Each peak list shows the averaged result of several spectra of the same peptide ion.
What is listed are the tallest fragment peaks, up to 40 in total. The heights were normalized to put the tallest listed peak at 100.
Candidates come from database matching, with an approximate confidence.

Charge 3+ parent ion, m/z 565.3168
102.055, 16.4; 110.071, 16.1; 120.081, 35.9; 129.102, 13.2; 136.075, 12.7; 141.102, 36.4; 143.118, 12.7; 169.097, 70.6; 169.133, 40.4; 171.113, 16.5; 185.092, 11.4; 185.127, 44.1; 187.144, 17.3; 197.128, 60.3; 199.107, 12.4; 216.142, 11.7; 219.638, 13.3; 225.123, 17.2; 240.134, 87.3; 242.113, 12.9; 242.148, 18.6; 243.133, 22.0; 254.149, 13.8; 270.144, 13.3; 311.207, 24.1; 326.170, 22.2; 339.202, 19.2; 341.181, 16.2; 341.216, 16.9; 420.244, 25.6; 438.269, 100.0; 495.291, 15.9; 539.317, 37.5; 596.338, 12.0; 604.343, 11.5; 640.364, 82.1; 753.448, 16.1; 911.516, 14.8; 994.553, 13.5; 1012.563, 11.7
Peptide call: ELTPAAVTGTLTTPVGR[+10.0083]
Chance of being right: 99%
Monoisotopic mass: 1692.9286 Da
Explained intensity: 78%
Bond coverage: 10 of 16
From protein: Aspartate-semialdehyde dehydrogenase (asd, P0A9Q9)
Location: 315-331
Order not fixed by the main ion series: E1-L2, T3-V7, G9-T10
Peak annotations: y4 at 438.269, internal PAA at 240.134, y6 at 640.364, internal PA at 169.097, internal PV at 197.128, y1 at 185.127, internal PV-CO at 169.133, y5 at 539.317, internal PA-CO at 141.102, b3-H2O at 326.170, b2 at 243.133, internal PAAV at 339.202, y2 at 242.148, b2-H2O at 225.123, y3 at 341.216, y3++ at 171.113, a1 at 102.055, internal TPAA at 341.181, y7 at 753.448, y9 at 911.516, internal PVG at 254.149, y10-H2O at 994.553, y4++ at 219.638, internal TPA at 270.144, internal TP at 199.107, y10 at 1012.563

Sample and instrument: Biological source: Escherichia coli. Fragmentation: HCD.